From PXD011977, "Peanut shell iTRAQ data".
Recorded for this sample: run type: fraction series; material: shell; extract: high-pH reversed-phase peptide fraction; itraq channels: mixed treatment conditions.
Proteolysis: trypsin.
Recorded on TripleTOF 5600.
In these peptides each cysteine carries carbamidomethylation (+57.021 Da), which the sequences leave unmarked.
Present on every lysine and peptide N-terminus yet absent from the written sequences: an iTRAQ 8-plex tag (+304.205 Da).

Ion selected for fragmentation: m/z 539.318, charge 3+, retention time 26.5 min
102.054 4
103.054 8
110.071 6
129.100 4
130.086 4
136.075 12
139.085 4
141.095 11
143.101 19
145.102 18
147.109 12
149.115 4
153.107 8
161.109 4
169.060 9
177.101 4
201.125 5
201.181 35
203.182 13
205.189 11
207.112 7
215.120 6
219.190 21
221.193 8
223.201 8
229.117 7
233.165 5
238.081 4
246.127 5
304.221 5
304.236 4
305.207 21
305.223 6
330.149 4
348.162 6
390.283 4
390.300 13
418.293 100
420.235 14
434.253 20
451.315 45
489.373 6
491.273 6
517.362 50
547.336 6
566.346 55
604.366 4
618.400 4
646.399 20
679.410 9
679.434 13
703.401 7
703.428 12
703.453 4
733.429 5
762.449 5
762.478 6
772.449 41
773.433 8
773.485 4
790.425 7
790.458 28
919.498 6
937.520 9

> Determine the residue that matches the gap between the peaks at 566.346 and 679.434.
The gap is 113.088, which matches leucine or isoleucine (L/I), residue mass 113.084.

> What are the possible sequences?
1. LVEGSFLDK [secure, 99%]

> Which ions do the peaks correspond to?
imm. E at 102.05, internal VE at 229.12, a1 at 390.30, b1 at 418.29, y1 at 451.32, a2 at 489.37, b2 at 517.36, y2 at 566.35, a3 at 618.40, b3 at 646.40, y3 at 679.43, b4 at 703.43, b5-H2O at 772.45, b5 at 790.46, b6-H2O at 919.50, b6 at 937.52

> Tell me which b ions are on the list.
b1, b2, b3, b4, b5 and b6.

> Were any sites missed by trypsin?
No, none.

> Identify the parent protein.
Ubiquitin carboxyl-terminal hydrolase (Ahy_Scaffold1g107082, A0A444WUD8), residues 120 to 128.